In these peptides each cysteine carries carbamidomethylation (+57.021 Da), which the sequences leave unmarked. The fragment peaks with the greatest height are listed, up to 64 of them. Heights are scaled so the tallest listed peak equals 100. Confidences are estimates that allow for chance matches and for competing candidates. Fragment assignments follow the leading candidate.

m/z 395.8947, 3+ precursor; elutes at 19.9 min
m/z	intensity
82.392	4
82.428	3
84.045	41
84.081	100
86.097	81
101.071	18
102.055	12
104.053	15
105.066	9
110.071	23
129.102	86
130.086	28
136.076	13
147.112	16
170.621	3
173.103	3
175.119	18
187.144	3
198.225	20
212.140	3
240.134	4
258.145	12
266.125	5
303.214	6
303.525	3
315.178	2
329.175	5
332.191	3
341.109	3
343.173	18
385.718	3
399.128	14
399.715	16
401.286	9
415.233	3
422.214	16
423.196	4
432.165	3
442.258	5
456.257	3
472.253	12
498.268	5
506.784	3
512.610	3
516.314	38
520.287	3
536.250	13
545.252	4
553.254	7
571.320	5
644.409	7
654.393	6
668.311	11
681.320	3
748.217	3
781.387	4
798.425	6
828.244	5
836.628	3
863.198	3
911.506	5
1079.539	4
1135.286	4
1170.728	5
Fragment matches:
84.045  imm(E-H2O)
84.081  imm(K-NH3)
86.097  imm(L/I)
101.071  imm(Q)
102.055  imm(E)
129.102  y1-H2O
130.086  y1-NH3
147.112  y1
258.145  y2-NH3
343.173  b5++
399.715  b6++
442.258  b3
456.257  b7++
520.287  b8++
668.311  b5-NH3
781.387  b6-NH3
798.425  b6
911.506  b7
Match: RRENELIQK, probability 99%
PTMs: none; Theoretical neutral mass: 1184.6626 Da; Precursor mass error: -0.3 ppm; Share of listed intensity explained: 58%; Backbone bonds with an ion: 5 of 8; Residues whose order the peaks leave open: R1-E3, N4-E5

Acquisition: The material is from Schistosoma mansoni. The sample: material: esophageal fragment; time: adult, 45 days after mouse infection. For digestion, trypsin was used.